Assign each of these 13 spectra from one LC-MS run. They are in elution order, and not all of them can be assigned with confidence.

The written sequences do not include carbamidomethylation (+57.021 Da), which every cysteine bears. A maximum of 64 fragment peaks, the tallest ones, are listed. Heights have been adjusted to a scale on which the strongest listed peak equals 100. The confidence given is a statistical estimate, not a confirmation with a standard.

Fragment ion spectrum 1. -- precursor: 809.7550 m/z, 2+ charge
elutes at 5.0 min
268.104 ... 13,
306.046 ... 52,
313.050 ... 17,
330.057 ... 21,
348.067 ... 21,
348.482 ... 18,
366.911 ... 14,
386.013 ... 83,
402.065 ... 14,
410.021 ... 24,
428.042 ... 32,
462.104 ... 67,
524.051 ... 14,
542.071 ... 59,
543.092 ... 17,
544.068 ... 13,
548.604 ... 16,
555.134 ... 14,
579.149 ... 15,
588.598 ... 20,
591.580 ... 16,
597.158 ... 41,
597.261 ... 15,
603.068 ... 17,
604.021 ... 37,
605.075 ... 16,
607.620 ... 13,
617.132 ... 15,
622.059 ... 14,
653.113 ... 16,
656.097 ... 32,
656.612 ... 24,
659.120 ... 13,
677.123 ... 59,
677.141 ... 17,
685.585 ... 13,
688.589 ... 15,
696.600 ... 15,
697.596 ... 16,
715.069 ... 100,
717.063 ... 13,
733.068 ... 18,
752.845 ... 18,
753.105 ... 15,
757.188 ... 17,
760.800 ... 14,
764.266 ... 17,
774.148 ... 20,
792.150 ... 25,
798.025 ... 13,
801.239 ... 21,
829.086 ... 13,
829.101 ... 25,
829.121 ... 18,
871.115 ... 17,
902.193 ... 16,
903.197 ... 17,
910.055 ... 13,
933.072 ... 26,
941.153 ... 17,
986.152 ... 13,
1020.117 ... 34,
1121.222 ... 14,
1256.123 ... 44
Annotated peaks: nothing assigned
Sequences that fit: unidentified

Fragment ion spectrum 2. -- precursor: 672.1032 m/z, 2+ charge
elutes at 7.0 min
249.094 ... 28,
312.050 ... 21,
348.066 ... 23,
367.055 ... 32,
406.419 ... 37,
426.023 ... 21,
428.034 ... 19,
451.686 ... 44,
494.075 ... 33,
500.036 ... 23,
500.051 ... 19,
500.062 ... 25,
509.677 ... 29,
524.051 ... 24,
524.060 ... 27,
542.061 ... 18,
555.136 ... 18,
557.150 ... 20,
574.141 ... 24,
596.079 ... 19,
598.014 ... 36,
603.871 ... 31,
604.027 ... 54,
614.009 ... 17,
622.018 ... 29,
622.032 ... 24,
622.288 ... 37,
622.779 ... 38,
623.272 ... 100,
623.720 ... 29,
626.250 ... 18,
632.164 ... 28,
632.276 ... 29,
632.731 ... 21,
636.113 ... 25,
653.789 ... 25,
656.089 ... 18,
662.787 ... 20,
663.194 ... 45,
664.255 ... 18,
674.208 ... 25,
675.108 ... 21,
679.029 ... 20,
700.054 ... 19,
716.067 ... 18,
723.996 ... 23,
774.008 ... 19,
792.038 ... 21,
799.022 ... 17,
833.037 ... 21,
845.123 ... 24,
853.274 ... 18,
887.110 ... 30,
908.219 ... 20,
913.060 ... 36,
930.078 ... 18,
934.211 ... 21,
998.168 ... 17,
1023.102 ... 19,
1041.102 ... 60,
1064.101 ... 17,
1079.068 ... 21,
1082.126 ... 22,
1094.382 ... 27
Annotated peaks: nothing assigned
Sequences that fit: no confident match

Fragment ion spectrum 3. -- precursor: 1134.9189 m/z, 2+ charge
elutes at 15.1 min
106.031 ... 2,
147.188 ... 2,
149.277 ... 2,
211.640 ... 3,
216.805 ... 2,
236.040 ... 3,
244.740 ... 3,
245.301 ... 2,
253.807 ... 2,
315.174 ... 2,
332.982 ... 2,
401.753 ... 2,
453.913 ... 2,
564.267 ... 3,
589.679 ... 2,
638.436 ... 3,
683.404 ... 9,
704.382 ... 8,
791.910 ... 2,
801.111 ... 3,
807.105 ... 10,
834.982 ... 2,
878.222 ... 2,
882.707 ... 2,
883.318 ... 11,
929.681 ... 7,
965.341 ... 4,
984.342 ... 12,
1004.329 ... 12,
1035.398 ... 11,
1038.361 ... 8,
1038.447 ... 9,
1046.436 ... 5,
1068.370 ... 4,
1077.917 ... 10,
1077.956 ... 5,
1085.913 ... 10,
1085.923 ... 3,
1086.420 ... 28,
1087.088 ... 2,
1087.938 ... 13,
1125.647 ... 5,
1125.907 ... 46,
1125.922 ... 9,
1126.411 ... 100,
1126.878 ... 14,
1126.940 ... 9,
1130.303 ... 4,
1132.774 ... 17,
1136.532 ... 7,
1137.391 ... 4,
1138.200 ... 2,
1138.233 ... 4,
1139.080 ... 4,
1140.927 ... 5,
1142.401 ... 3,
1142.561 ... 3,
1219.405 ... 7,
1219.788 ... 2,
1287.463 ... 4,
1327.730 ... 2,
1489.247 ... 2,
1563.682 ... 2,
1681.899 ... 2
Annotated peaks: nothing assigned
Sequences that fit: no confident match

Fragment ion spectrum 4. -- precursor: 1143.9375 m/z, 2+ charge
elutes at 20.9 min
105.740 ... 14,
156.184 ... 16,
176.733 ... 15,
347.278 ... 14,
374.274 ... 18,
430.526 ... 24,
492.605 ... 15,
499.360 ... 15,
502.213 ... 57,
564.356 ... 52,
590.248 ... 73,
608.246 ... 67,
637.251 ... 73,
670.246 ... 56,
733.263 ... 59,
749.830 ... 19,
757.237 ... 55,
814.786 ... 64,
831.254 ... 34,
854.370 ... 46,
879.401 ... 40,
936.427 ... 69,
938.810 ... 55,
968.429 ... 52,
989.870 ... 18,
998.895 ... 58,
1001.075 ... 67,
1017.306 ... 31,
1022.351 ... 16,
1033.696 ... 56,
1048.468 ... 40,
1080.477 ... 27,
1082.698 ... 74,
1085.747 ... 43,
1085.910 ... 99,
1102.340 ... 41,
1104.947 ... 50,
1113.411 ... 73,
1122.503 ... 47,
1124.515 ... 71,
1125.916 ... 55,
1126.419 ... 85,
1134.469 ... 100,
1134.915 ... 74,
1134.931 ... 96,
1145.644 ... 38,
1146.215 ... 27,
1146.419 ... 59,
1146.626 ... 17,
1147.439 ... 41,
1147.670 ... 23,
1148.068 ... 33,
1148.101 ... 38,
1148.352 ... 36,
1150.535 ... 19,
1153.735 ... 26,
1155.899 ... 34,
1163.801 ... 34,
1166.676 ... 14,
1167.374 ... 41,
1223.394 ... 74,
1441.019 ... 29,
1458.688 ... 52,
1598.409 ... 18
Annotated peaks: nothing assigned
Sequences that fit: not identified

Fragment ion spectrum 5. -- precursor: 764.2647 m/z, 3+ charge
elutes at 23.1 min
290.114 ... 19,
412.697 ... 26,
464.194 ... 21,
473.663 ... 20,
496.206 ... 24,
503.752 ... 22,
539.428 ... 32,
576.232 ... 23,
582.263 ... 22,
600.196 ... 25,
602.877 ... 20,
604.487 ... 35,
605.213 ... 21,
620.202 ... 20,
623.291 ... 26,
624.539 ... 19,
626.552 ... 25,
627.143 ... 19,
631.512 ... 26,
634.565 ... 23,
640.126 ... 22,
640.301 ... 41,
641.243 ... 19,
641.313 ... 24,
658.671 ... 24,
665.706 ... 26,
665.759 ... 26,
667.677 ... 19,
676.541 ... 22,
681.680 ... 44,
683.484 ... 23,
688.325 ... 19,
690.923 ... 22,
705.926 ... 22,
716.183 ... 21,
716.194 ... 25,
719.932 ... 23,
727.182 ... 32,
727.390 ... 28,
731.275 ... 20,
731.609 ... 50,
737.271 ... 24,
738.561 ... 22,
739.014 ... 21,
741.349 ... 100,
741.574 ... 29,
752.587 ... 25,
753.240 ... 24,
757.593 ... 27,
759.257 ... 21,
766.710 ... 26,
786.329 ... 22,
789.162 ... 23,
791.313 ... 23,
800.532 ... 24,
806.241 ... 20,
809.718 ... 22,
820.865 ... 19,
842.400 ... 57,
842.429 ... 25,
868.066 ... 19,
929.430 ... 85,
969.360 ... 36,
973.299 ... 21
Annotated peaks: nothing assigned
Sequences that fit: no peptide assigned

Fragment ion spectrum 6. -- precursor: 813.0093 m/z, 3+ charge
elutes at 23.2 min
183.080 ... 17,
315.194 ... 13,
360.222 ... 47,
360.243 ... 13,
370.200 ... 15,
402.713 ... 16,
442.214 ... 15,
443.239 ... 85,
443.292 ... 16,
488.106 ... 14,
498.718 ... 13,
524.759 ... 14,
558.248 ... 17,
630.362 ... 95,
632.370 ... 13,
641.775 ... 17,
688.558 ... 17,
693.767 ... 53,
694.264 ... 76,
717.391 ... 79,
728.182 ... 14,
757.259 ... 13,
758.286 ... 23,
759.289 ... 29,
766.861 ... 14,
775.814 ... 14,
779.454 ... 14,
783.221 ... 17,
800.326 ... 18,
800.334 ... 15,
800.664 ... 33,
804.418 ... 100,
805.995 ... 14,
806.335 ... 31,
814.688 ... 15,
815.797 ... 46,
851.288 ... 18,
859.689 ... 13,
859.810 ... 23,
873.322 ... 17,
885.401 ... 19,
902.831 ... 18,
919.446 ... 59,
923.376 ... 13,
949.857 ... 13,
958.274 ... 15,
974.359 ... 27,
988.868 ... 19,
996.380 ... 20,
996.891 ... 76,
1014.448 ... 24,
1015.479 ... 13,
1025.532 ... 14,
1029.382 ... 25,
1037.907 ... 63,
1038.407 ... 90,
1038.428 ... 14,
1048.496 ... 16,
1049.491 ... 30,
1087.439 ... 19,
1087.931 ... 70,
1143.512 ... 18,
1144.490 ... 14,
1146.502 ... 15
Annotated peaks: nothing assigned
Sequences that fit: unassigned

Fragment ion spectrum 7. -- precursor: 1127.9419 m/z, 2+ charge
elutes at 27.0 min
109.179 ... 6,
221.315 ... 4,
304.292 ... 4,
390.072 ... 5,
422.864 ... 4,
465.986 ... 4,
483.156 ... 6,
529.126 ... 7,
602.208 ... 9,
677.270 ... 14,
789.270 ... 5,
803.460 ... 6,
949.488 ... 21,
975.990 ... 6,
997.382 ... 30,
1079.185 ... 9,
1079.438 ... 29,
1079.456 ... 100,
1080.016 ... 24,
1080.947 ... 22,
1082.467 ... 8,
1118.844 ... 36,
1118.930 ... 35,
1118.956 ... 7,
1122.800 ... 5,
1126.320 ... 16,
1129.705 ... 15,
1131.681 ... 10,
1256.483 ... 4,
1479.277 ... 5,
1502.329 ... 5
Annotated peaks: nothing assigned
Sequences that fit: none found

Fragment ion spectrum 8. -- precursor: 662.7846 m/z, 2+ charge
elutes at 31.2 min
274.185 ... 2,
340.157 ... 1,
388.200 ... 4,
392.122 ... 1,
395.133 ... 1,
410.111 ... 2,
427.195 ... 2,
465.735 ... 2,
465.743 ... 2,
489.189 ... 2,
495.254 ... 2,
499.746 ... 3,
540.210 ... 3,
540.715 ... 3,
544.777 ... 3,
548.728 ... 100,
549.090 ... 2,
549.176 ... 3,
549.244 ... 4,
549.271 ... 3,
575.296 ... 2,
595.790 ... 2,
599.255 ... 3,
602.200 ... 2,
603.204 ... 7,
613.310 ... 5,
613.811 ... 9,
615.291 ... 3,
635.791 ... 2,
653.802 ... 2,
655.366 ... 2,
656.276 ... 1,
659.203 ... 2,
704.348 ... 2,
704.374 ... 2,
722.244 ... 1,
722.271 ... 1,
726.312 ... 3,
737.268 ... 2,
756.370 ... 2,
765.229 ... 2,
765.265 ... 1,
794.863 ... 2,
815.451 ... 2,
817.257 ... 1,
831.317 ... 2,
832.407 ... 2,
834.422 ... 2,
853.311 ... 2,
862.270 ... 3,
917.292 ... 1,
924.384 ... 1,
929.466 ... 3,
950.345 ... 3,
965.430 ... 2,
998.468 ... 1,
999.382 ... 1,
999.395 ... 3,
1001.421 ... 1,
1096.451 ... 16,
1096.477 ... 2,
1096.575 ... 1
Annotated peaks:
y4	495.254
y6 +FN	756.370
y7 +Y(+79.97)	999.395
y8 +P	1096.451
y8++	548.728
y8-NH3++	540.210
internal PY(+79.97)FN	602.200
internal PY(+79.97)FNY	765.265
y8-NH3++ 13C	540.715
Sequences that fit:
1. EVPY(+79.97)FNYNAK, probability 25%
2. GKFVS(+79.97)GGS(+79.97)GRGR, probability 10%

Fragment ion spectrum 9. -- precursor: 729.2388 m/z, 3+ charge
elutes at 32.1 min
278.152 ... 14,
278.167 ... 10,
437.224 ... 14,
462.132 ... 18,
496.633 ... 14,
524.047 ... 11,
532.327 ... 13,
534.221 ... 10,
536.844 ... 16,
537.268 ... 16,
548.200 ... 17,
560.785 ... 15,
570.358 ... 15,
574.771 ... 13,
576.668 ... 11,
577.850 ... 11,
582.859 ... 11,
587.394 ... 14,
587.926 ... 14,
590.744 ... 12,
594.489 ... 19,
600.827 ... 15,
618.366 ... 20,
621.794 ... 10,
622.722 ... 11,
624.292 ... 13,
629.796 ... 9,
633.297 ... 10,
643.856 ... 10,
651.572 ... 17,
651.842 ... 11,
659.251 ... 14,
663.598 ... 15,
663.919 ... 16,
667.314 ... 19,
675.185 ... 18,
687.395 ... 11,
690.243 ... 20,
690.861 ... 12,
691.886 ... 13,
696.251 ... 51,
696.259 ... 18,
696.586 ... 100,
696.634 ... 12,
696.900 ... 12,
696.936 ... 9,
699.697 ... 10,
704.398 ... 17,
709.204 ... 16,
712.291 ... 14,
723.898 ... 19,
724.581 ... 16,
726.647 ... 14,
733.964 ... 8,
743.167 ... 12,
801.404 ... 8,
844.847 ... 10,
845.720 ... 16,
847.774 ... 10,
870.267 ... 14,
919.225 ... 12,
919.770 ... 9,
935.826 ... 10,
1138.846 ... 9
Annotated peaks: nothing assigned
Sequences that fit: unassigned

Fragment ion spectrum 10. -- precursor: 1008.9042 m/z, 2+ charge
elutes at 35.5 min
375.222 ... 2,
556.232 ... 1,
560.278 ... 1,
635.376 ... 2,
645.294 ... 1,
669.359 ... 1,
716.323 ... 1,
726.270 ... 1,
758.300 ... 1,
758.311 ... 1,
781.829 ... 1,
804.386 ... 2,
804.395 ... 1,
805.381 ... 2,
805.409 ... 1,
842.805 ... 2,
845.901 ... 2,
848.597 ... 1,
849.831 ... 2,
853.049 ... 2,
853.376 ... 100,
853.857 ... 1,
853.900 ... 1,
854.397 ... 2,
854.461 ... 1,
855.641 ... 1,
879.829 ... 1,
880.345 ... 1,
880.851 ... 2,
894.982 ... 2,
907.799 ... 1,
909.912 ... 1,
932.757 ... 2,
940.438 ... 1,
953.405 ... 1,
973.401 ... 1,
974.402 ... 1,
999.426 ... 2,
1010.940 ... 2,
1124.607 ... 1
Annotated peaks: nothing assigned
Sequences that fit: none found

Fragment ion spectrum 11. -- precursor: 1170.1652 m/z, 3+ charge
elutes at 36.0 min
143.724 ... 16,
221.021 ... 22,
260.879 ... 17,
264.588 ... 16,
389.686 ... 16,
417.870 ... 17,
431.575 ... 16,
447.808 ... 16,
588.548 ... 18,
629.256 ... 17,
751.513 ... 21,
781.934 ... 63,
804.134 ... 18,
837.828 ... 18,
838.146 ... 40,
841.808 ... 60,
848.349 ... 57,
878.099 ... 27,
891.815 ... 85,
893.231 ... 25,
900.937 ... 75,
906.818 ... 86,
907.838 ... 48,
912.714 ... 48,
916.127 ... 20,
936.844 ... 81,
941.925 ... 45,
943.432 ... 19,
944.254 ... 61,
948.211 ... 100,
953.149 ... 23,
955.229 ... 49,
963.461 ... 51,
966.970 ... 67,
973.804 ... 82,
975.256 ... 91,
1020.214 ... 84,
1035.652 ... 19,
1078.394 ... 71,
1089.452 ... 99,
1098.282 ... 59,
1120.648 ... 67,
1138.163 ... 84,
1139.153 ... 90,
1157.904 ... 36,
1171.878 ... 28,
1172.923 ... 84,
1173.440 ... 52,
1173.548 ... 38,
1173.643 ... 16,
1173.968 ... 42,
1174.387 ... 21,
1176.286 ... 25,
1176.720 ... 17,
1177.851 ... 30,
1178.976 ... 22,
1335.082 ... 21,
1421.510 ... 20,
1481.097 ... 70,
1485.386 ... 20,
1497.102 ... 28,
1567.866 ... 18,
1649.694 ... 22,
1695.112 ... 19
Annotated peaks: nothing assigned
Sequences that fit: no confident match

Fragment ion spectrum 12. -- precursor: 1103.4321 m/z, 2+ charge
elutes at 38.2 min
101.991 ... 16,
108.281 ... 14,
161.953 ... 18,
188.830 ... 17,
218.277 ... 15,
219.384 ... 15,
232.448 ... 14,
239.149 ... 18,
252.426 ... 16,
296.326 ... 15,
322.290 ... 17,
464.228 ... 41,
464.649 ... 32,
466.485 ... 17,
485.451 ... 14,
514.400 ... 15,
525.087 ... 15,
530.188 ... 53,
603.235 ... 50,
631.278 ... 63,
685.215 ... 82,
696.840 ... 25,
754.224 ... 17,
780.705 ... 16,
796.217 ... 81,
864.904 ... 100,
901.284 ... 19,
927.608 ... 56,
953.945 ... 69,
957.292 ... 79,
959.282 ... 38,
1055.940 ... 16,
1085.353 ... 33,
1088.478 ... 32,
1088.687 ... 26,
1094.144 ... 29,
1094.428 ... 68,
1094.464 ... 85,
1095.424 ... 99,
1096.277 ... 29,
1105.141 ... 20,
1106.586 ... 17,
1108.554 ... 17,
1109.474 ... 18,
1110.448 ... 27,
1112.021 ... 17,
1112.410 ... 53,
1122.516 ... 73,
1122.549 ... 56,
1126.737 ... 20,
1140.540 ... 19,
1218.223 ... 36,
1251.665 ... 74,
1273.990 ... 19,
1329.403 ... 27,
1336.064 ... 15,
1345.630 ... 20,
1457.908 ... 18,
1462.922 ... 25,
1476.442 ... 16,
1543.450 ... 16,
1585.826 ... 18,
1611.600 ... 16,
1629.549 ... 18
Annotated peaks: nothing assigned
Sequences that fit: no reliable match

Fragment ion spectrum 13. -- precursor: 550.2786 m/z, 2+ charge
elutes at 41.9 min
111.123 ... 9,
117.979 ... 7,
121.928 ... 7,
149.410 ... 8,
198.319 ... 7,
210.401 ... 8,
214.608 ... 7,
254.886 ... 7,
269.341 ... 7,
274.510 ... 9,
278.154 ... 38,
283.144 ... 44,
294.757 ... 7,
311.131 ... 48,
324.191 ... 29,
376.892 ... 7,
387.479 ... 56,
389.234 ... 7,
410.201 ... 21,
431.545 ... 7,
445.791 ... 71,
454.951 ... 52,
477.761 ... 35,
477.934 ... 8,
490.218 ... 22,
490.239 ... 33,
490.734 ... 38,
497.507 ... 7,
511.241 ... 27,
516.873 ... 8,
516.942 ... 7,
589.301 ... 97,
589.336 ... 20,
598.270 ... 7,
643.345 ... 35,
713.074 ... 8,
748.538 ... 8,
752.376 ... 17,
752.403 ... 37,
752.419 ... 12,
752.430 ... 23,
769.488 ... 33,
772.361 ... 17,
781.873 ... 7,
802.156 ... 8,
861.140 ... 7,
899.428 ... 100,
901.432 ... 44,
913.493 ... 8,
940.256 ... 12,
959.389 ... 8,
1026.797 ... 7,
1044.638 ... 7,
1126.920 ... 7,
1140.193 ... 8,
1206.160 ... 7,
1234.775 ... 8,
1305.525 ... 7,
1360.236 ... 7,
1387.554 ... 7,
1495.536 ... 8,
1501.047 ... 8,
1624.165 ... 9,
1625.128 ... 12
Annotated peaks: nothing assigned
Sequences that fit: unidentified

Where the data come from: The sample was sourced from Homo sapiens. Experimental condition: strain: HEK293T; material: cell lysate; extract: TiO2 phosphopeptide enrichment. Protease for the digest: trypsin.